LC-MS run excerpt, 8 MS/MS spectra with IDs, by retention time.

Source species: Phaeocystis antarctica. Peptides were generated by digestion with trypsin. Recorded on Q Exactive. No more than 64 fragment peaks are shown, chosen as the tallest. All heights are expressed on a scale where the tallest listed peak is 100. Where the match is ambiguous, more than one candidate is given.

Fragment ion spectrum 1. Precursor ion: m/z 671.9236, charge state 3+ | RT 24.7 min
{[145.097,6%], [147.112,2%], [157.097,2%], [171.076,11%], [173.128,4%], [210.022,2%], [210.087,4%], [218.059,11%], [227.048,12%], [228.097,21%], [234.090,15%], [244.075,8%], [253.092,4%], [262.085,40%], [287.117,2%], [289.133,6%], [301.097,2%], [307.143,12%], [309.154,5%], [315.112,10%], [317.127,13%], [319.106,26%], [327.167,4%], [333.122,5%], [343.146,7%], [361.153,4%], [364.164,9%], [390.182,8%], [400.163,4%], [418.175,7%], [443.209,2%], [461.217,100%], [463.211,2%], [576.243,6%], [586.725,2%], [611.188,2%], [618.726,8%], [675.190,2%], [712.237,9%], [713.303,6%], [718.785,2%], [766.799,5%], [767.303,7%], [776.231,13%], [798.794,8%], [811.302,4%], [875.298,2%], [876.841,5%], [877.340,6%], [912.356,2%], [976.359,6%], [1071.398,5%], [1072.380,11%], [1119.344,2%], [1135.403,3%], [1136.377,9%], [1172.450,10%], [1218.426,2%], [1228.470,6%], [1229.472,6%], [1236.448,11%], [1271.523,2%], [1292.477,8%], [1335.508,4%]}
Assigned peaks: 147.112 (y1 +K), 307.143 (y2 +C(cam)), 364.164 (y3 +G), 461.217 (y4 +P), 576.243 (y5 +D), 713.303 (y6 +H), 1135.403 (y9 +C(cam)M(ox)D), 1236.448 (y10 +T), 618.726 (y10^2), 1335.508 (y11 +V), 718.785 (y12^2 +T), 798.794 (y13^2 +C(cam)), 876.841 (y15^2 +GV), 262.085 (b2 +TC(cam)), 319.106 (b3 +G), 418.175 (b4 +V), 289.133 (y2-H2O), 443.209 (y4-H2O), 811.302 (y7-NH3), 1071.398 (y9-CH4SO), 1172.450 (y10-CH4SO), 1218.426 (y10-H2O), 586.725 (y10-CH4SO^2), 766.799 (y13-CH4SO^2), 244.075 (b2-H2O), 301.097 (b3-H2O), 400.163 (b4-H2O), 234.090 (a2), 390.182 (a4), 157.097 (internal GV), 218.059 (internal C(cam)G), 253.092 (internal DH), 315.112 (internal PGC(cam)), 317.127 (internal C(cam)GV), 343.146 (internal VC(cam)T-H2O), 361.153 (internal VC(cam)T), 767.303 (y13-CH4SO^2+i), 877.340 (y15^2+i)
What it could be:
1. TC(cam)GVC(cam)TVTC(cam)M(ox)DHDPGC(cam)K | very strong
Calculated monoisotopic mass: 2012.7519 Da; Precursor mass error: -1.4 ppm

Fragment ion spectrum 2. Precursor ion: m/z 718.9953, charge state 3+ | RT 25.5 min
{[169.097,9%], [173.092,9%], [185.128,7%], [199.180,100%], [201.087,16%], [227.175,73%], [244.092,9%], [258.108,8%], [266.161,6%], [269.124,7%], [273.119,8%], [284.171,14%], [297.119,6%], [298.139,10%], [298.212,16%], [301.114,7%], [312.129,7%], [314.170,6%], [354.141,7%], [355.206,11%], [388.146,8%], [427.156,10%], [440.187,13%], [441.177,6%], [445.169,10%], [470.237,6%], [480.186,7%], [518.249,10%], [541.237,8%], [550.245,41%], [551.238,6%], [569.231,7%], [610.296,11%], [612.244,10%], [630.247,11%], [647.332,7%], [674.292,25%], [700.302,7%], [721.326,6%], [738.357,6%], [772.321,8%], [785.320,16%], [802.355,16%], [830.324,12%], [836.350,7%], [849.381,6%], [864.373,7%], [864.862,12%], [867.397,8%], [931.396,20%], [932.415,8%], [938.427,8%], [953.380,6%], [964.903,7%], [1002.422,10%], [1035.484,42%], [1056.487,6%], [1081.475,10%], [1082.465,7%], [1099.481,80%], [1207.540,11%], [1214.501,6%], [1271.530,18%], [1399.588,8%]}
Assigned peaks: 284.171 (y2 +HK), 355.206 (y3 +A), 470.237 (y4 +D), 674.292 (y6 +GM(ox)), 802.355 (y7 +Q), 931.396 (y8 +E), 1002.422 (y9 +A), 1099.481 (y10 +P), 550.245 (y10^2), 1214.501 (y11 +D), 1271.530 (y12 +G), 1399.588 (y14 +GA), 700.302 (y14^2), 772.321 (y16^2 +GS), 836.350 (y18^2 +GA), 864.862 (y19^2 +G), 964.903 (y21^2 +AE), 227.175 (b2 +IL), 298.212 (b3 +A), 1056.487 (b13), 266.161 (y2-H2O), 610.296 (y6-CH4SO), 738.357 (y7-CH4SO), 785.320 (y7-NH3), 867.397 (y8-CH4SO), 938.427 (y9-CH4SO), 1035.484 (y10-CH4SO), 1081.475 (y10-H2O), 1082.465 (y10-NH3), 518.249 (y10-CH4SO^2), 541.237 (y10-H2O^2), 199.180 (a2), 169.097 (internal PA), 173.092 (internal AE-CO), 185.128 (internal LA), 201.087 (internal AE), 244.092 (internal EGG), 258.108 (internal EQ), 273.119 (internal GAGS), 298.139 (internal PAE), 301.114 (internal GAGD), 314.170 (internal LAE)
What it could be:
1. ILAEGGAGSGAGDPAEQGM(ox)DAHK | very strong
Calculated monoisotopic mass: 2153.9648 Da; Precursor mass error: -0.3 ppm

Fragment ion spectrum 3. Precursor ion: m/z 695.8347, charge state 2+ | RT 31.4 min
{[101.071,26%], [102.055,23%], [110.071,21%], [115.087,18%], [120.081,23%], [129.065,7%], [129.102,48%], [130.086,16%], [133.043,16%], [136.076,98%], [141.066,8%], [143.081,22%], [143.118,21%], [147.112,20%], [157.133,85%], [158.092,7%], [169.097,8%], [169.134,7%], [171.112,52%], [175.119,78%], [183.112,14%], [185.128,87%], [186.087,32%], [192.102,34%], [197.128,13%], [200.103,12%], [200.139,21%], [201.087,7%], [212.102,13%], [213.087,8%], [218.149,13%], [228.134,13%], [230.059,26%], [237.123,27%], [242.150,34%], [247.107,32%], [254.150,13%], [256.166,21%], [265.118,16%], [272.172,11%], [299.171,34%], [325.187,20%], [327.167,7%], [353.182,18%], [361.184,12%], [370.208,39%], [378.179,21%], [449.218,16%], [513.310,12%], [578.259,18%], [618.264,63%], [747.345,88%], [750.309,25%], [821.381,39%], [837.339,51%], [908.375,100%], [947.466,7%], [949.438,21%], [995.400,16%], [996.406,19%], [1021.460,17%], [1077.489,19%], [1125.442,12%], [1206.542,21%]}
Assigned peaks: 147.112 (y1 +K), 1021.460 (y9), 1206.542 (y11 +AN), 185.128 (b2 +LA), 256.166 (b3 +A), 370.208 (b4 +N), 129.102 (y1-H2O), 130.086 (y1-NH3), 353.182 (b4-NH3), 949.438 (b10-NH3), 157.133 (a2), 110.071 (H immonium), 136.076 (Y immonium)
What it could be:
1. LAANSASDHVDYK | strong
Calculated monoisotopic mass: 1389.6525 Da; Precursor mass error: +1.7 ppm

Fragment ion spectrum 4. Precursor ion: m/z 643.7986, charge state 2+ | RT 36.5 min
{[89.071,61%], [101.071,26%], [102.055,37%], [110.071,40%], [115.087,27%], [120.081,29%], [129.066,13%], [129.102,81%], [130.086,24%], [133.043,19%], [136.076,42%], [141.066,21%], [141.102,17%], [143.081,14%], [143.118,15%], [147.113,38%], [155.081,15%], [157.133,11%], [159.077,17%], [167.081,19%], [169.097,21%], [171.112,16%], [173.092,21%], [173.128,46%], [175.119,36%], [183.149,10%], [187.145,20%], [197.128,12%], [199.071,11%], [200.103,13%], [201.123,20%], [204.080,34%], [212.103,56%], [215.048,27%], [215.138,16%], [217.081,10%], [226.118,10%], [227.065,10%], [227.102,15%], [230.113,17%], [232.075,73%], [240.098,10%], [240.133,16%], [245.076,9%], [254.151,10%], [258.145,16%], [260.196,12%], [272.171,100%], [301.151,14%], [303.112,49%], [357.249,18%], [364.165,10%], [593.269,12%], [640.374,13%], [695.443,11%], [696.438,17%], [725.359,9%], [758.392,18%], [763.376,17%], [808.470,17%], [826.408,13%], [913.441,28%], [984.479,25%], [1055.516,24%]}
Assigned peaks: 147.113 (y1 +K), 260.196 (y2 +L), 725.359 (y6), 826.408 (y7 +T), 913.441 (y8 +S), 984.479 (y9 +A), 1055.516 (y10 +A), 232.075 (b2 +AC(cam)), 303.112 (b3 +A), 129.102 (y1-H2O), 130.086 (y1-NH3), 204.080 (a2), 212.103 (internal AAS-H2O), 230.113 (internal AAS), 120.081 (F immonium), 133.043 (C(cam) immonium)
What it could be:
1. AC(cam)AASTSAC(cam)FLK | very strong
Calculated monoisotopic mass: 1285.5795 Da; Precursor mass error: +2.4 ppm

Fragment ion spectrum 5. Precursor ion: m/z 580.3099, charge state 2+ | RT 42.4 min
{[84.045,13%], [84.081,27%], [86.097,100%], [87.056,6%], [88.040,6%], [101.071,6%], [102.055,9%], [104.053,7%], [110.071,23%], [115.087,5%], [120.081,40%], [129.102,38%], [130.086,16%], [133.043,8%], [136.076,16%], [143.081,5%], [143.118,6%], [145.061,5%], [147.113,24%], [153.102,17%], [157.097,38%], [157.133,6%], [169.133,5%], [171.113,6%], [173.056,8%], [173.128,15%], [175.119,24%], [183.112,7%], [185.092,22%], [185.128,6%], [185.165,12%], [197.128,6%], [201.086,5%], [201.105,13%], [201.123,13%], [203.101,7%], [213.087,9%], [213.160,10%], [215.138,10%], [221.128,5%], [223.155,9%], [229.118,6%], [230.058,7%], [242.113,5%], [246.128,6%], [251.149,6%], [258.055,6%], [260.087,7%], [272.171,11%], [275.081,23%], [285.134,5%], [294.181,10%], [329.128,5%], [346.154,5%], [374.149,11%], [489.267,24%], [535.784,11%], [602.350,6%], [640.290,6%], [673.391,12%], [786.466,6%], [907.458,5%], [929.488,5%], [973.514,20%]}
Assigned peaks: 147.113 (y1 +K), 489.267 (y5), 602.350 (y6 +L), 673.391 (y7 +A), 786.466 (y8 +I), 275.081 (b2 +C(cam)N), 374.149 (b3 +V), 129.102 (y1-H2O), 130.086 (y1-NH3), 258.055 (b2-NH3), 133.043 (a1), 346.154 (a3), 84.081 (K-NH3 immonium), 86.097 (L/I immonium), 87.056 (N immonium)
What it could be:
1. C(cam)NVIALPSTGK | very strong
Calculated monoisotopic mass: 1158.6067 Da; Precursor mass error: -1.2 ppm

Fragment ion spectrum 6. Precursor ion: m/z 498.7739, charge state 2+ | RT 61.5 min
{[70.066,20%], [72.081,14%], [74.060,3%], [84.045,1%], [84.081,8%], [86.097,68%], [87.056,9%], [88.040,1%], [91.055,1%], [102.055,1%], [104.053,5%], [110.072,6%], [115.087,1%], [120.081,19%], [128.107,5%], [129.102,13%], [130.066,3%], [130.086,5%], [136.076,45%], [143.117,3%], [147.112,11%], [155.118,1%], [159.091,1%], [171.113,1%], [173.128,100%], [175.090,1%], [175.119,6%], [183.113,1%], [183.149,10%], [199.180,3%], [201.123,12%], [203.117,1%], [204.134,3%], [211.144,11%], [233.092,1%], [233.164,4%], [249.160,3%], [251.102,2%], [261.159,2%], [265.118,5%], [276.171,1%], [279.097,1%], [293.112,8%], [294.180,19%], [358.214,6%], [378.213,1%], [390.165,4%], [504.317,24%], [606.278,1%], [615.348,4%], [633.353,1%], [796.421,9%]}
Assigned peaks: 147.112 (y1 +K), 294.180 (y2 +F), 504.317 (y4 +PI), 633.353 (y5 +E), 796.421 (y6 +Y), 201.123 (b2 +SL), 129.102 (y1-H2O), 130.086 (y1-NH3), 276.171 (y2-H2O), 615.348 (y5-H2O), 183.113 (b2-H2O), 173.128 (a2), 183.149 (internal PI-CO), 211.144 (internal PI), 233.164 (internal IF-CO), 261.159 (internal IF), 265.118 (internal YE-CO), 293.112 (internal YE), 358.214 (internal PIF), 390.165 (internal YEP), 70.066 (P immonium), 84.045 (E-H2O immonium), 84.081 (K-NH3 immonium), 86.097 (L/I immonium), 102.055 (E immonium), 120.081 (F immonium), 136.076 (Y immonium)
What it could be:
1. SLYEPIFK | very strong
Calculated monoisotopic mass: 995.5328 Da; Precursor mass error: +0.5 ppm

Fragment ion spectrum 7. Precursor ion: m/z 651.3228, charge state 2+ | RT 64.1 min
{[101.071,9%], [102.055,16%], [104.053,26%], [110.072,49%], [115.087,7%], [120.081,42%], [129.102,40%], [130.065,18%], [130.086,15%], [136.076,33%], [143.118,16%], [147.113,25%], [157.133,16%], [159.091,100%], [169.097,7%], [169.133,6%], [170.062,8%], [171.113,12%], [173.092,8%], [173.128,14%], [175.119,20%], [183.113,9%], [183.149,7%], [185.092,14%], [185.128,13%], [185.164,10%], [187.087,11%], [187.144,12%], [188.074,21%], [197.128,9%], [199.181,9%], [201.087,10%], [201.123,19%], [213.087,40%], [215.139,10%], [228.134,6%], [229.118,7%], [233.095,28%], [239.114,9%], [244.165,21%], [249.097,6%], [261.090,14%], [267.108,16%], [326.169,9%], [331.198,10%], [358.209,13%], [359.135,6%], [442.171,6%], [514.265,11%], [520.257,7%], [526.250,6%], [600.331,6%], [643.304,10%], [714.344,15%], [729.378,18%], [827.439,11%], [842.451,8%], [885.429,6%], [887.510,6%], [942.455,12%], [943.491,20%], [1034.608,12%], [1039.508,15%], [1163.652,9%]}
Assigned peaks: 147.113 (y1 +K), 244.165 (y2 +P), 358.209 (y3 +N), 600.331 (y5 +EI), 729.378 (y6 +E), 842.451 (y7 +I), 943.491 (y8 +T), 359.135 (b3 +DGW), 129.102 (y1-H2O), 130.086 (y1-NH3), 442.171 (b4-H2O), 102.055 (E immonium), 159.091 (W immonium)
What it could be:
1. DGWTIEEINPK | very strong
Calculated monoisotopic mass: 1300.6299 Da; Precursor mass error: +0.9 ppm

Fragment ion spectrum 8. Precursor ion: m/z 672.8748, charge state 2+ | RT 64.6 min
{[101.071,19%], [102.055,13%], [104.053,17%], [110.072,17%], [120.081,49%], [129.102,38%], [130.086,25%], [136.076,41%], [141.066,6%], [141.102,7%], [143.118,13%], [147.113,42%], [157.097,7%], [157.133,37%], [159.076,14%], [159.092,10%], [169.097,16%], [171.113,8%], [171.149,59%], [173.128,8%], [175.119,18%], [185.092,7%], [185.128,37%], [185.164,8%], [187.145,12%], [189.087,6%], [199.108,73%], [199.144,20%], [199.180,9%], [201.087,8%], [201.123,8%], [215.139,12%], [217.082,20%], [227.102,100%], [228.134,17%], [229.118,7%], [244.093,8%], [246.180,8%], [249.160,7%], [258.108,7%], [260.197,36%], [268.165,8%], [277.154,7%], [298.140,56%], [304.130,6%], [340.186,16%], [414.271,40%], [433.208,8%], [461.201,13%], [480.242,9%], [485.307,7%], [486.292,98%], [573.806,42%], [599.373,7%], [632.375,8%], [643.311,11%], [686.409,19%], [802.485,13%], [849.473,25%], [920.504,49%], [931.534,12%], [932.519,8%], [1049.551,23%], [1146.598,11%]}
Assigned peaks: 147.113 (y1 +K), 260.197 (y2 +L), 486.292 (y4 +PE), 599.373 (y5 +I), 686.409 (y6 +S), 849.473 (y7 +Y), 920.504 (y8 +A), 1049.551 (y9 +E), 1146.598 (y10 +P), 573.806 (y10^2), 199.144 (b2 +VV), 129.102 (y1-H2O), 130.086 (y1-NH3), 171.149 (a2), 298.140 (internal PEA), 340.186 (internal IPE), 461.201 (internal PEAY), 102.055 (E immonium), 136.076 (Y immonium)
What it could be:
1. VVPEAYSIPELK | very strong
Calculated monoisotopic mass: 1343.7337 Da; Precursor mass error: +1.0 ppm